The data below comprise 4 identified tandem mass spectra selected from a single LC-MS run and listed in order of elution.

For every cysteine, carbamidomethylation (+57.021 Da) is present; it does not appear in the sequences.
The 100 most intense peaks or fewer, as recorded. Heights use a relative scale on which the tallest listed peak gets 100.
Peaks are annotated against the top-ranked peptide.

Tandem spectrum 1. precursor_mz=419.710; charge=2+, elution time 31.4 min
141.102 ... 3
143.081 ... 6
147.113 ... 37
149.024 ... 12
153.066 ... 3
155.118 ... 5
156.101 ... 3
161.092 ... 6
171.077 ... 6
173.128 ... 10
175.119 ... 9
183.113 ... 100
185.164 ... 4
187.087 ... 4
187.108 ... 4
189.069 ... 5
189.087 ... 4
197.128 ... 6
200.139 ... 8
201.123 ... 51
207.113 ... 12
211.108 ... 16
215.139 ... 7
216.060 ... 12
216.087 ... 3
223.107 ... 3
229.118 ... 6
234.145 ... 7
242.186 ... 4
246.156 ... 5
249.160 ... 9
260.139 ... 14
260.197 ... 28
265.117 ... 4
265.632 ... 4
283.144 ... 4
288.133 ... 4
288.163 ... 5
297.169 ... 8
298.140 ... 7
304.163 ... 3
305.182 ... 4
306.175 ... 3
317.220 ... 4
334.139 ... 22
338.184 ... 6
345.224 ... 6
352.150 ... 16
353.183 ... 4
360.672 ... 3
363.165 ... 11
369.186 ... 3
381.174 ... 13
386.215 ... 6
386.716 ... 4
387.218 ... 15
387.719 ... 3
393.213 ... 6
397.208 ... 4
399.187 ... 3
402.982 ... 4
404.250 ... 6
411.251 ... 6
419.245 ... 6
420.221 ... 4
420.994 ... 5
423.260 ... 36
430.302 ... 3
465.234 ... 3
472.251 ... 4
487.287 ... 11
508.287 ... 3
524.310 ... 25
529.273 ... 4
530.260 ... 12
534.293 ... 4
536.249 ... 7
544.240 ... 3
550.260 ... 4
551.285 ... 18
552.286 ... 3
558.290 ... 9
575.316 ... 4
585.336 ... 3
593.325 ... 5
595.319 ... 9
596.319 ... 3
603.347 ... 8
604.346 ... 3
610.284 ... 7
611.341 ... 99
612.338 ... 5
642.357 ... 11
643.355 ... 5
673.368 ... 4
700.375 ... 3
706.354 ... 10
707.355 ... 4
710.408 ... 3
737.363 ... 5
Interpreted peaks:
- y1 +K, 147.113
- y3 +GT, 305.182
- y4 +V, 404.250
- y5 +M(+15.99), 551.285
- y6 +W, 737.363
- y6²⁺, 369.186
- b2 +TW, 288.133
- y5-CH4SO, 487.287
- y6-CH4SO, 673.368
- y6-NH3²⁺, 360.672
- a2, 260.139
- y5 M+1, 552.286
Peptide: TWM(+15.99)VGTK
Est. probability: 90%
Apparently also in the isolation window: EVSTYIK, 2+, precursor 420.23. Ions: b2 229.118, y2 260.197, y3 423.260, y4 524.310, y5 611.341, y6 710.408

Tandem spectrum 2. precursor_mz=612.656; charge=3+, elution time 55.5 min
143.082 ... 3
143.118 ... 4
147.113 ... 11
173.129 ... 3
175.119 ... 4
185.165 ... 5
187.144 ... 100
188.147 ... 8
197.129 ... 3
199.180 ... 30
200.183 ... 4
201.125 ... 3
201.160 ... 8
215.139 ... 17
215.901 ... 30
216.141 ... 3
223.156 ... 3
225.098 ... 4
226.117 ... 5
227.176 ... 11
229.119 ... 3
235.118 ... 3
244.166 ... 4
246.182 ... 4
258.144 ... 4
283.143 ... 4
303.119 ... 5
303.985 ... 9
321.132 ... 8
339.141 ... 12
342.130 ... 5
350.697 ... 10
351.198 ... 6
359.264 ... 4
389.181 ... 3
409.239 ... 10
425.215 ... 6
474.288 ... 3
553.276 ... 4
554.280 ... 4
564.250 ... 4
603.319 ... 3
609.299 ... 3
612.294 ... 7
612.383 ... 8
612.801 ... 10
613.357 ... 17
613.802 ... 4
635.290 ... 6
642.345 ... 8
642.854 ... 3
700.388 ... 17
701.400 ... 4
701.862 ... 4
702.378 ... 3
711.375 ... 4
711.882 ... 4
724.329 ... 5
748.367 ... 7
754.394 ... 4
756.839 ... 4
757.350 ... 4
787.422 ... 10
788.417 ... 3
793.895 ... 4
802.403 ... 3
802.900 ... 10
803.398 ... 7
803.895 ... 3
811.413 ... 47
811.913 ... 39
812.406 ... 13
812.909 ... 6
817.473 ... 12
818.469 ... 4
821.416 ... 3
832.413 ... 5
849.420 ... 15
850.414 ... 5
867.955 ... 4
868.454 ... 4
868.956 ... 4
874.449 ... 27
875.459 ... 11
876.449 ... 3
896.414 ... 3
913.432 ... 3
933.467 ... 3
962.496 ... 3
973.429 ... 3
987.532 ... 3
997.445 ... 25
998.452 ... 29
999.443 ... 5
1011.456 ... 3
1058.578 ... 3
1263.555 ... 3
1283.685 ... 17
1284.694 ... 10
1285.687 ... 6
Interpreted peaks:
- y1 +K, 147.113
- y2 +V, 246.182
- y3 +L, 359.264
- y4 +D, 474.288
- y6 +PE, 700.388
- y6²⁺, 350.697
- y7 +S, 787.422
- y8 +S, 874.449
- y9 +L, 987.532
- y10 +A, 1058.578
- y12 +PQ, 1283.685
- y12²⁺, 642.345
- y14²⁺ +SH, 754.394
- y15²⁺ +N, 811.413
- y16²⁺ +I, 867.955
- b2 +TI, 215.139
- b5 +NSH, 553.276
- b8 +PQA, 849.420
- b8²⁺, 425.215
- b9 +L, 962.496
- y13-H2O²⁺, 701.862
- y15-H2O²⁺, 802.403
- y15-NH3²⁺, 802.900
- b2-H2O, 197.129
- a2, 187.144
- LS-CO internal, 173.129
- LS internal, 201.125
- SH internal, 225.098
- PQ internal, 226.117
- DL internal, 229.119
- HP internal, 235.118
- NSH-H2O internal, 321.132
- NSH internal, 339.141
- PED internal, 342.130
- PEDLV internal, 554.280
- a2 M+1, 188.147
- b2 M+1, 216.141
- y6²⁺ M+1, 351.198
- y15-NH3²⁺ M+1, 803.398
- y15-NH3²⁺ M+2, 803.895
- y15²⁺ M+1, 811.913
- y16²⁺ M+1, 868.454
- y16²⁺ M+2, 868.956
- y8 M+1, 875.459
- y12 M+1, 1284.694
- y12 M+2, 1285.687
Peptide: TINSHPQALSSPEDLVK
Est. probability: 99%

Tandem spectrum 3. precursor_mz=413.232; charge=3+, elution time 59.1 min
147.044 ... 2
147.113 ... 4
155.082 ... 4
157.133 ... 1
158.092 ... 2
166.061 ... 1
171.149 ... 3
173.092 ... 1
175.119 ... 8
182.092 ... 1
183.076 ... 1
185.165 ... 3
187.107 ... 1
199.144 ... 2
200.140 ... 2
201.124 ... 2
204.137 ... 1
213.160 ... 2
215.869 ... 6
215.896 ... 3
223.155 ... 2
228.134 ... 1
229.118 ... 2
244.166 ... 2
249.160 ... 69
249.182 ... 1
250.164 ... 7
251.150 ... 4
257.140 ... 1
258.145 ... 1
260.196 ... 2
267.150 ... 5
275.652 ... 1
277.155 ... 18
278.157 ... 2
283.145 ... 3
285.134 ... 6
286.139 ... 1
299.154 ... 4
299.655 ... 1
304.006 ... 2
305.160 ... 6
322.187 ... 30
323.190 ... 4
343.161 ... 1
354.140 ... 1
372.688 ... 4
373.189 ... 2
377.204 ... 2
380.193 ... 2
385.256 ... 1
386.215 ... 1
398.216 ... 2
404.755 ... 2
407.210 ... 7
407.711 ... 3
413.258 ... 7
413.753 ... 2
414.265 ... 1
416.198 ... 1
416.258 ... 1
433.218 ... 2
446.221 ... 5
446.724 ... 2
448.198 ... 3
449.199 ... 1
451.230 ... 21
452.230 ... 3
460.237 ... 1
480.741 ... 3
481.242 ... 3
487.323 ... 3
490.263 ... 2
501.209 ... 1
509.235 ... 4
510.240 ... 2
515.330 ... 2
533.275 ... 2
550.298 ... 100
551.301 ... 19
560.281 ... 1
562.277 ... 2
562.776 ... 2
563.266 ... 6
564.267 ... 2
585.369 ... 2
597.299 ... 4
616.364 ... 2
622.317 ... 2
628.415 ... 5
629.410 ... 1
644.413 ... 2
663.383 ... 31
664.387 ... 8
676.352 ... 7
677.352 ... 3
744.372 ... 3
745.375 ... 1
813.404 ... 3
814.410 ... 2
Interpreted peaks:
- y1 +K, 147.113
- y2 +I, 260.196
- y4 +NL, 487.323
- y4²⁺, 244.166
- y5 +E, 616.364
- b2 +LH, 251.150
- b3 +E, 380.193
- b4 +E, 509.235
- b5 +I, 622.317
- b8-H2O²⁺, 480.741
- a2, 223.155
- a4, 481.242
- b4 M+1, 510.240
Peptide: LHEEIENLIK
Est. probability: 90%

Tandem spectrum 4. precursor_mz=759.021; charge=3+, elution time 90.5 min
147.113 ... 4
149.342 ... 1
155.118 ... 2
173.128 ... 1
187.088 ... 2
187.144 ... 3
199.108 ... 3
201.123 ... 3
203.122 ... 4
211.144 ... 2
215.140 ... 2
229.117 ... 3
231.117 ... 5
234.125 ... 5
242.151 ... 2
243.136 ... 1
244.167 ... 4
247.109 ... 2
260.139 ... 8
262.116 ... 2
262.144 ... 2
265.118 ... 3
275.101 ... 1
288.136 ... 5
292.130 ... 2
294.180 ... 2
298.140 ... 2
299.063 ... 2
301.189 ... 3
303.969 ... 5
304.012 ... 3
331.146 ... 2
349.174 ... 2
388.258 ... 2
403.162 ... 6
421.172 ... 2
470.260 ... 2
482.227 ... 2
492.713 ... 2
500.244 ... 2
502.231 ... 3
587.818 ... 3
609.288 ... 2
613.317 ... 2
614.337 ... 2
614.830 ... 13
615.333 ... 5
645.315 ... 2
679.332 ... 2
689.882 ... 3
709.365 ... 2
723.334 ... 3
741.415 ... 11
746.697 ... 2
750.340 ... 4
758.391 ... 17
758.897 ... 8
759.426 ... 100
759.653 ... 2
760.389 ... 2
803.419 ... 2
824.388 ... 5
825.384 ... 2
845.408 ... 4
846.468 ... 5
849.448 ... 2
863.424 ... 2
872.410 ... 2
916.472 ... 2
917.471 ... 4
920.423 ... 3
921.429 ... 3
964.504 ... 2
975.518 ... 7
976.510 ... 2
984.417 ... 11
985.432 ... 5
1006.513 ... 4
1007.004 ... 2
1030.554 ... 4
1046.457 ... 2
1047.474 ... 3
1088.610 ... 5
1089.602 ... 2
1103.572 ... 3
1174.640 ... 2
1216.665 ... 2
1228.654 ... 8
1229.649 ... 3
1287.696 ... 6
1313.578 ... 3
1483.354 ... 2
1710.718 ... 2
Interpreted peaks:
- y1 +K, 147.113
- y2 +D, 262.144
- y3 +S, 349.174
- y5 +M(+15.99)L, 609.288
- y6 +N, 723.334
- y7 +T, 824.388
- y8 +C, 984.417
- y8²⁺, 492.713
- y11 +DTL, 1313.578
- b3 +EYQ, 421.172
- b6 +VET, 750.340
- b7 +I, 863.424
- y7-CH4SO, 760.389
- y8-CH4SO, 920.423
- b2-H2O, 275.101
- b3-H2O, 403.162
- b4-H2O, 502.231
- b7-H2O, 845.408
- a2, 265.118
- y7 M+1, 825.384
- y8-CH4SO M+1, 921.429
Peptide: EYQVETIVDTLCTNM(+15.99)LSDK
Est. probability: 99%

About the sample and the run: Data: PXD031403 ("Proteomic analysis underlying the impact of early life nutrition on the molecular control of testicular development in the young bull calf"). Organism(s): Bos taurus. Recorded for this sample: material: testes parenchyma. Digestion: trypsin. Data were collected with HCD fragmentation on Q Exactive.